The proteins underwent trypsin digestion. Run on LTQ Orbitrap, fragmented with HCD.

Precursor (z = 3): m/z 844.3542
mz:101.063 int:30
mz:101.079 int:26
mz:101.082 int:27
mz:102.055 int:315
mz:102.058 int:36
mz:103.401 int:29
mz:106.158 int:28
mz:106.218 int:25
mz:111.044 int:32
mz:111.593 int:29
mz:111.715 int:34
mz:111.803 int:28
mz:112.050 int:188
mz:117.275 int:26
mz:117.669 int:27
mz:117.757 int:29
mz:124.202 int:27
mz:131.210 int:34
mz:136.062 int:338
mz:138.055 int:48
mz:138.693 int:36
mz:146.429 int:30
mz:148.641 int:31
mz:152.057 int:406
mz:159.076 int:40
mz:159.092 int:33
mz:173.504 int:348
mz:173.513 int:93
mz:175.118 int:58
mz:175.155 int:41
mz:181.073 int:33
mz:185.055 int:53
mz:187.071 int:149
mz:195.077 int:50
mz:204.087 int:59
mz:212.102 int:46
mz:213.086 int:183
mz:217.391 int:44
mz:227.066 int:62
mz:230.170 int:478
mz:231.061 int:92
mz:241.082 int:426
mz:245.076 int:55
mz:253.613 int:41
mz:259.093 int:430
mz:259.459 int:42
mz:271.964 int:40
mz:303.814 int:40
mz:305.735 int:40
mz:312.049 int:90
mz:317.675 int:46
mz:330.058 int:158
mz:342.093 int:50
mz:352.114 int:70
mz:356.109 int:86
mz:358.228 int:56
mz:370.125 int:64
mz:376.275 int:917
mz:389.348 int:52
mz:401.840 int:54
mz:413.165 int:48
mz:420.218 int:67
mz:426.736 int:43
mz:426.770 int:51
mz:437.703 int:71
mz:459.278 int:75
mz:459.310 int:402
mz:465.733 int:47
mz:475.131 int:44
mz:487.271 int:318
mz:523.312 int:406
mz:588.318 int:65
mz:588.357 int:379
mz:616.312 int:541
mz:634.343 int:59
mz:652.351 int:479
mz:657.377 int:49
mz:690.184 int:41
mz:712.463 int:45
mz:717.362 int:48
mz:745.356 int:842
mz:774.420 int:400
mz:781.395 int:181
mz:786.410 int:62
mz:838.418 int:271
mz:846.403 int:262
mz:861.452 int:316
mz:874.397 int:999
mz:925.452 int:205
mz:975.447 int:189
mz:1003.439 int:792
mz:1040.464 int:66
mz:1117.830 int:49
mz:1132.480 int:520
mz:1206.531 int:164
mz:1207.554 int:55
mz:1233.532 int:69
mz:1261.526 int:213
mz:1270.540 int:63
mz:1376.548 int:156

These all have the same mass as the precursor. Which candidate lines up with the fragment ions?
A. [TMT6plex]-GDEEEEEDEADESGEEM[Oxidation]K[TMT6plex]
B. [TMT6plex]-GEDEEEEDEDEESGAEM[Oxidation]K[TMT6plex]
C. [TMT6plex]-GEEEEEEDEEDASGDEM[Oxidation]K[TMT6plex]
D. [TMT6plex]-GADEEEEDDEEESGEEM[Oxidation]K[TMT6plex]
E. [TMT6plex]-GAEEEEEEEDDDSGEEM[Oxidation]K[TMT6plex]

E, i.e. [TMT6plex]-GAEEEEEEEDDDSGEEM[Oxidation]K[TMT6plex]. Matching the b and y ions to the spectrum gives 6 for A, 3 for B, 3 for C, 7 for D and 16 for E.

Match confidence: 99%
Fragment ions: 874.397: b6, 376.275: y1, 745.356: b5, 1003.439: b7, 616.312: b4, 1132.480: b8, 652.351: y3, 230.170: tag ion, 259.093: internal-EE, 241.082: internal-EE-H2O, 523.312: y2, 459.310: y2-CH4SO, 774.420: y5-CH4SO, 588.357: y3-CH4SO, 487.271: b3, 861.452: y6-CH4SO, 102.055: Imm-E, 838.418: y5, 846.403: a6, 1261.526: b9, 925.452: y6, 975.447: a7, 781.395: y4, 1206.531: y9-CH4SO, 1376.548: b10, 187.071: internal-GE, 231.061: internal-DD, 459.278: a3, 1233.532: a9, 588.318: a4, 1270.540: y9, 227.066: internal-ED-H2O, 634.343: y3-H2O, 358.228: b2, 245.076: internal-ED, 717.362: a5, 317.675: y3-H2O^2, 475.131: internal-EDDD, 159.076: internal-GE-CO